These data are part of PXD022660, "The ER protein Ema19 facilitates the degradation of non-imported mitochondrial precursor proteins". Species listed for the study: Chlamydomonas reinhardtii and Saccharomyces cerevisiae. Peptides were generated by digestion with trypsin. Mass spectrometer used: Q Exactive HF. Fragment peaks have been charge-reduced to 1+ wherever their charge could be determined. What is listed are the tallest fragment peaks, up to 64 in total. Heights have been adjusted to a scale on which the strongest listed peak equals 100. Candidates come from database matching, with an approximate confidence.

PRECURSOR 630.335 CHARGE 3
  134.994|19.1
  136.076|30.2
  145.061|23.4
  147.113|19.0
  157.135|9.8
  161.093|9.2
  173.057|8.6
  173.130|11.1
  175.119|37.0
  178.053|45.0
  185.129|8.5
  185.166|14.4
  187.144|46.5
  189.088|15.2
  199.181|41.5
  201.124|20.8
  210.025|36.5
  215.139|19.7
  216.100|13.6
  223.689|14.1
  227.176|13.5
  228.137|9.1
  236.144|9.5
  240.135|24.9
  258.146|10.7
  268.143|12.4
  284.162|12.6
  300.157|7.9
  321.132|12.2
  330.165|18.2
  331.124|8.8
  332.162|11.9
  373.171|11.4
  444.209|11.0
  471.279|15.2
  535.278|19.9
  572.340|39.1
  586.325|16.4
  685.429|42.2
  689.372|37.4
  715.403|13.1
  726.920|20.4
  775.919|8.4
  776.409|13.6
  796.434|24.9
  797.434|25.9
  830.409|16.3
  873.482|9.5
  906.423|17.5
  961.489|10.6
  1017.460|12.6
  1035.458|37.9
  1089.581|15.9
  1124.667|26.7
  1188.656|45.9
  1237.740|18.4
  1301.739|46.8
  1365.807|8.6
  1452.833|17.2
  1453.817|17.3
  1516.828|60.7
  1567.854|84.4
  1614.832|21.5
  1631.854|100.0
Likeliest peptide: [Carbamyl]-TIDSQIVKPTIDGM[Oxidation]RR, probability 85%
Formula: C78H137N25O27S; Calculated monoisotopic mass: 1887.9836 Da; Cleavages seen: 10 of 15; Species: Saccharomyces cerevisiae; Stretches of unproven order: P9-D12, G13-R15
Annotation:
175.119 → y1
535.278 → y4
268.143 → y4++
961.489 → y8
1089.581 → y9
1188.656 → y10
1301.739 → y11
715.403 → y12++
1516.828 → y13
1631.854 → y14
145.061 → b1
258.146 → b2
373.171 → b3
471.279 → y4-CH4SO
236.144 → y4-CH4SO++
1237.740 → y11-CH4SO
1452.833 → y13-CH4SO
1567.854 → y14-CH4SO
1614.832 → y14-NH3
240.135 → b2-H2O
330.165 → internal TID
331.124 → internal DSQ
444.209 → internal IDSQ